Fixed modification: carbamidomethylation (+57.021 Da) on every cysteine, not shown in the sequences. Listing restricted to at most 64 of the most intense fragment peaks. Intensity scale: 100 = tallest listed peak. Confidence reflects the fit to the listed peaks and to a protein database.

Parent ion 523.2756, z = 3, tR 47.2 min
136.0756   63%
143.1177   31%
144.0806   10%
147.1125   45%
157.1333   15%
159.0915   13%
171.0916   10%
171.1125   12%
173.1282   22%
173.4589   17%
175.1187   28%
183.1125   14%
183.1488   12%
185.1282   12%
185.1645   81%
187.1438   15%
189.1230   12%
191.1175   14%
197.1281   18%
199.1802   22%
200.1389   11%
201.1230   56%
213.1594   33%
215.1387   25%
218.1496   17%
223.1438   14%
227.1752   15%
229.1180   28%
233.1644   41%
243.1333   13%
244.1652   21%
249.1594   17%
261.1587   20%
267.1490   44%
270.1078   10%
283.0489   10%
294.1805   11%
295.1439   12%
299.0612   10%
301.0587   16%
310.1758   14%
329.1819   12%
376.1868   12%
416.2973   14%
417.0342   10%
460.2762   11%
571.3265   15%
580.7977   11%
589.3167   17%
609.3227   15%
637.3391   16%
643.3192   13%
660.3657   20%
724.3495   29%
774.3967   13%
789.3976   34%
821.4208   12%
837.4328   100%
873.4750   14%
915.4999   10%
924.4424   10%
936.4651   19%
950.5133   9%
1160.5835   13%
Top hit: FFIDTANVEDIRK
Estimated confidence: 99%
Calculated mass: 1566.8042 Da | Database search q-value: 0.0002 | Measured neutral mass: 1566.805 Da | Residues whose order the peaks leave open: D4-A6, N7-V8, E9-D10, I11-R12
Peaks accounted for: 147.11 [y1], 267.15 [a2], 660.37 [y5], 637.34 [y11^2], 873.48 [y7], 416.30 [y3], 1160.58 [y10], 295.14 [b2], 580.80 [y10^2], 200.14 [y3-NH3^2]

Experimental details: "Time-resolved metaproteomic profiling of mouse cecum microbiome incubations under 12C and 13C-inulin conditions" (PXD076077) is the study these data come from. Protein digestion was performed with trypsin. The measurements used Orbitrap Fusion as the mass spectrometer and HCD for fragmentation.